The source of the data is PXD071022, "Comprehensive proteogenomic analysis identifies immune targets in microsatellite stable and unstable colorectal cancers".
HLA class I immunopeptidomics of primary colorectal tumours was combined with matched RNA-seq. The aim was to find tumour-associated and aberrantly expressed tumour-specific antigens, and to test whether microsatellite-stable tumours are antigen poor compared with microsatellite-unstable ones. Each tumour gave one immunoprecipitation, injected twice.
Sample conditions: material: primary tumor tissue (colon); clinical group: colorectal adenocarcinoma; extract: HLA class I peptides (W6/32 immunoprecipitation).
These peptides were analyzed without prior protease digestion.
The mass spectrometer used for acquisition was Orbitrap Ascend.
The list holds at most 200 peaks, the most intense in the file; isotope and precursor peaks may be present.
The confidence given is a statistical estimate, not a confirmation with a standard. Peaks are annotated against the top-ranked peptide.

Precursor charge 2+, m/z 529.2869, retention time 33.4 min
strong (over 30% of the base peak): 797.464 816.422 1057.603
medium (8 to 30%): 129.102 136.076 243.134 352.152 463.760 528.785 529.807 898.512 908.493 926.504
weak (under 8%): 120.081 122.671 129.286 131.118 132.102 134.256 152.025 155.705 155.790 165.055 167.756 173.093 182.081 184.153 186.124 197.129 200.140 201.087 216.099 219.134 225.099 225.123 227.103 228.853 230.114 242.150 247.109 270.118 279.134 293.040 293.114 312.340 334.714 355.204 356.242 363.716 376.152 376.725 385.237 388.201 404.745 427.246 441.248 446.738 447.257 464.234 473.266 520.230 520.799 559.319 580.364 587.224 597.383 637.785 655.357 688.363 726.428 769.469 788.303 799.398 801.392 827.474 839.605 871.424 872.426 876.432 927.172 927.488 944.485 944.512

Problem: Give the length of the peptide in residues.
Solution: Peptide length = 9 residues.

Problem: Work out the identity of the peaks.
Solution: 132.102 y1 +L, 219.134 y2 +S, 559.319 y5 +RPS, 688.363 y6 +E, 816.422 y7 +Q, 944.485 y8 +Q, 242.150 b2 +IQ, 655.357 b5 +QER, 799.398 y7-17, 464.234 y8-17(2+), 225.123 b2-17

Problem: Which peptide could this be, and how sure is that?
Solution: {"IQQERPSSL": "firm, 98%"}

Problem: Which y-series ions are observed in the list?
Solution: y1, y2, y5, y6, y7 and y8.